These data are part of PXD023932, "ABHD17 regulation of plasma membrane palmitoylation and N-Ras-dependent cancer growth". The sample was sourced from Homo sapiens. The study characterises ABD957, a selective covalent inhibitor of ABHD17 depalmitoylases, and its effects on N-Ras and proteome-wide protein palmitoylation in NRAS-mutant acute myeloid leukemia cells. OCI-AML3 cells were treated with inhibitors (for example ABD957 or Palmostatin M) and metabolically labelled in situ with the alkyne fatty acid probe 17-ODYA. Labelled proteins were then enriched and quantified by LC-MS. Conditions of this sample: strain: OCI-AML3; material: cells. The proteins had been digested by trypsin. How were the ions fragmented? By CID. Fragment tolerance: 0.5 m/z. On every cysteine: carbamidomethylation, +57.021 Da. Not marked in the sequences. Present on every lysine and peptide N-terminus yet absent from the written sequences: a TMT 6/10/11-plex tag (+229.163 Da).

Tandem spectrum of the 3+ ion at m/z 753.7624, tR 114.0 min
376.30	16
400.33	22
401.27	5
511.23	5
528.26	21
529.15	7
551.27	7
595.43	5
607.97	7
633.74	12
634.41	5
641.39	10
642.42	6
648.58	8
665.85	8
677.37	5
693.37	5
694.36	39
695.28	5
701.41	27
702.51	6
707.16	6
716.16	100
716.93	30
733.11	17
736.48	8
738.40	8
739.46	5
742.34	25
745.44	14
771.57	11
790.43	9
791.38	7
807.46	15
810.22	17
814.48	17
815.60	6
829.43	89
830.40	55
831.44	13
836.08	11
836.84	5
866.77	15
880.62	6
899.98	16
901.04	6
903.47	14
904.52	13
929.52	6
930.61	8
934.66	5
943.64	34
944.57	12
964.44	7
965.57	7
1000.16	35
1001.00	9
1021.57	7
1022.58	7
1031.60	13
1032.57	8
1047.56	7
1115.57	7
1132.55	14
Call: AISEAGAPPGSAGPLLLQPQR 0.90
Modified residues: only the fixed ones
Chemical formula: C97[13C]4H168N27[15N]O30
Calculated mass: 2258.2586 Da
Precursor error: +3.0 ppm
Neutral mass: 2258.265 Da
Fragment annotation:
376.30	16 none
400.33	22 y3
401.27	5 y3 13C
511.23	5 none
528.26	21 y4
529.15	7 y4 13C
551.27	7 none
595.43	5 none
607.97	7 none
633.74	12 none
634.41	5 none
641.39	10 y5
642.42	6 none
648.58	8 b13++
665.85	8 none
677.37	5 none
693.37	5 none
694.36	39 none
695.28	5 none
701.41	27 b5
702.51	6 b5 13C
707.16	6 none
716.16	100 y14++
716.93	30 none
733.11	17 none
736.48	8 y6-H2O
738.40	8 none
739.46	5 none
742.34	25 none
745.44	14 none
771.57	11 none
790.43	9 none
791.38	7 none
807.46	15 none
810.22	17 b16++
814.48	17 none
815.60	6 none
829.43	89 b7
830.40	55 b7 13C
831.44	13 none
836.08	11 none
836.84	5 none
866.77	15 b17++
880.62	6 none
899.98	16 none
901.04	6 none
903.47	14 none
904.52	13 none
929.52	6 none
930.61	8 b18++
934.66	5 none
943.64	34 none
944.57	12 none
964.44	7 y8
965.57	7 none
1000.16	35 none
1001.00	9 none
1021.57	7 y9
1022.58	7 none
1031.60	13 none
1032.57	8 none
1047.56	7 none
1115.57	7 none
1132.55	14 none